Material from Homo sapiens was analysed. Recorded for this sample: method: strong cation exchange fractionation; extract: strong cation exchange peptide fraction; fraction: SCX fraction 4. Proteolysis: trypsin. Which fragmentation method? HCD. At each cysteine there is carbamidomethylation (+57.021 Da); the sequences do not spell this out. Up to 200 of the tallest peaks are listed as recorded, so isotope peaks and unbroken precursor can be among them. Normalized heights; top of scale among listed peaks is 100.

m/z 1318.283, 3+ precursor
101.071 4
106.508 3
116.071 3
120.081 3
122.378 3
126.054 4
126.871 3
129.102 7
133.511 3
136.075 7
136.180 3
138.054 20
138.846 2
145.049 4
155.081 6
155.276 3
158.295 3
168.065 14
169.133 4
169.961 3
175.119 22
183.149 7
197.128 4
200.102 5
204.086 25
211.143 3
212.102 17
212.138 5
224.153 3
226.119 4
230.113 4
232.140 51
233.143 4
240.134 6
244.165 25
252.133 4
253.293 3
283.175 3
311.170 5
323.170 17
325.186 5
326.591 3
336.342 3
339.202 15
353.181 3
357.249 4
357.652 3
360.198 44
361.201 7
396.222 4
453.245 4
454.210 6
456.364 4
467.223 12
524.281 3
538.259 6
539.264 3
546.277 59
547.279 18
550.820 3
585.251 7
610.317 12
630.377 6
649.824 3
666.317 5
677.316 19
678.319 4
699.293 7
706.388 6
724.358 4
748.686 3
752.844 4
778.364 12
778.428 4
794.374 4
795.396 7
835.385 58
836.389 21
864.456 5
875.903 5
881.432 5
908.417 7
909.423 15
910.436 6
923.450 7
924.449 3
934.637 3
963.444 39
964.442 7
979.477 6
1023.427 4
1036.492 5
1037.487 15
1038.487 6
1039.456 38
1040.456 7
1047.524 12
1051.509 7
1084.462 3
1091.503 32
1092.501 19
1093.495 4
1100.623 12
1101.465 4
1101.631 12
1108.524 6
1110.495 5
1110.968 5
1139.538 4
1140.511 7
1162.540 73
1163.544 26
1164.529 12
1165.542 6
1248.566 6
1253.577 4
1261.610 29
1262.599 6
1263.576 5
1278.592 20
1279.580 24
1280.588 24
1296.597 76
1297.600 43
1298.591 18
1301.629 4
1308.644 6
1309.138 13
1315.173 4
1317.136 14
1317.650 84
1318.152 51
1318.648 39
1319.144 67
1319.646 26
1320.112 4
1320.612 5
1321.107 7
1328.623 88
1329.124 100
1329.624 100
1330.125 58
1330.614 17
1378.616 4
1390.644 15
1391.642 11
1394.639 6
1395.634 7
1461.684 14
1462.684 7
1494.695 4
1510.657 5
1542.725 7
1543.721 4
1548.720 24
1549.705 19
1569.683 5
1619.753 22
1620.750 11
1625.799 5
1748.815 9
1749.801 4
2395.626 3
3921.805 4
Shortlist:
  VSAPPGTNAQQNMPPQMMGGPIQASAEVAQQGTMWQGR selected as M+1 - 0.90
Modified residues: none
Chemical formula: C165H263N51O54S4
Calculated mass: 3950.8284 Da
Bond coverage: 23 of 37
Source protein: AT-rich interactive domain-containing protein 1A (ARID1A, O14497)
Position in protein: 1464-1501
Taxon: Homo sapiens
Observed mass: 3951.827 Da (M+1 peak)
Order taken from the database: V1-T7, N12-M13, P14-M18, P21-Q23
Fragment assignments:
175.119  y1
232.140  y2
360.198  y3
546.277  y4
677.316  y5
778.364  y6
835.385  y7
963.444  y8
1091.503  y9
1162.540  y10
1261.610  y11
1390.644  y12
1461.684  y13
1548.720  y14
1619.753  y15
979.477  y18++
1036.492  y20++
1328.623  y25++
610.317  b7
724.358  b8
795.396  b9
923.450  b10
1051.509  b11
1296.597  b13
1320.112  y25-NH3++
240.134  b3-H2O
1278.592  b13-H2O
1279.580  b13-NH3
155.081  internal PG
183.149  internal PI-CO
200.102  internal AQ
211.143  internal PI
212.102  internal GGP
226.119  internal PQ
230.113  internal ASA
252.133  internal PPG
323.170  internal PPQ
325.186  internal GGPI
339.202  internal PIQ
353.181  internal SAPP
396.222  internal GPIQ
454.210  internal MPPQ
467.223  internal PPGTN
538.259  internal PPGTNA
585.251  internal PPQMM
101.071  immonium Q
233.143  y2 isotope
361.201  y3 isotope
539.264  internal PPGTNA isotope
547.279  y4 isotope
678.319  y5 isotope
836.389  y7 isotope
924.449  b10 isotope
964.442  y8 isotope
1092.501  y9 isotope
1093.495  y9 2nd isotope
1163.544  y10 isotope
1280.588  b13-NH3 isotope
1297.600  b13 isotope
1320.612  y25-NH3++ isotope
1321.107  y25-NH3++ 2nd isotope
1329.124  y25++ isotope
1329.624  y25++ 2nd isotope
1330.125  y25++ 3rd isotope
1391.642  y12 isotope
1462.684  y13 isotope
1620.750  y15 isotope